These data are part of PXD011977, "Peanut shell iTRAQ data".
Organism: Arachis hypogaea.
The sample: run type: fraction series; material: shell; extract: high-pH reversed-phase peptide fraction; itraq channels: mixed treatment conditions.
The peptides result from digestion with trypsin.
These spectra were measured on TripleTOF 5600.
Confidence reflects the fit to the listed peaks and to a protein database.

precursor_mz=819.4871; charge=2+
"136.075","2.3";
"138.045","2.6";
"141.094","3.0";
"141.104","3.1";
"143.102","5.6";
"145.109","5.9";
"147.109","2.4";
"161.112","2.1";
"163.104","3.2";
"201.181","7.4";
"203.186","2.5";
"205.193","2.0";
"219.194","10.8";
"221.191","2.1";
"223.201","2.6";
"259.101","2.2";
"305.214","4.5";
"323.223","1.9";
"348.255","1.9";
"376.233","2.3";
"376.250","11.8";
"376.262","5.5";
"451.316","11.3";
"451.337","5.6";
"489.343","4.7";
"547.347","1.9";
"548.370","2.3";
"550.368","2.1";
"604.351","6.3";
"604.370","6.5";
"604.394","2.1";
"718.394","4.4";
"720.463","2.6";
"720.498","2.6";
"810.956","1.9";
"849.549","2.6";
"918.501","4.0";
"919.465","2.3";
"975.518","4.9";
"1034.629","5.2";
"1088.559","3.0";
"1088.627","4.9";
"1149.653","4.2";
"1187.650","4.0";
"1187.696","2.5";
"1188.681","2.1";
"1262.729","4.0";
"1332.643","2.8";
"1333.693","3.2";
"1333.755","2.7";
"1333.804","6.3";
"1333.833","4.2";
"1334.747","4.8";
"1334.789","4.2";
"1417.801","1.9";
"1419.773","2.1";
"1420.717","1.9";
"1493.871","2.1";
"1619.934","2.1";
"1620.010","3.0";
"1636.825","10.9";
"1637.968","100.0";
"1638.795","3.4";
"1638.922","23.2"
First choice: [iTRAQ8plex]-AIDNAEGLVK[iTRAQ8plex] (secure)
PTMs: an iTRAQ 8-plex tag on the N-terminus and an iTRAQ 8-plex tag on K10; Share of listed intensity explained: 21%; Bond coverage: 8 of 9; Residues whose order the peaks leave open: L8-V9
Fragment matches: 305.214 [cleaved tag] | 348.255 [a1] | 376.250 [b1] | 451.316 [y1] | 489.343 [b2] | 604.370 [b3] | 718.394 [b4] | 720.498 [y4] | 849.549 [y5] | 918.501 [b6] | 975.518 [b7] | 1034.629 [y7] | 1149.653 [y8] | 1187.650 [b9] | 1262.729 [y9]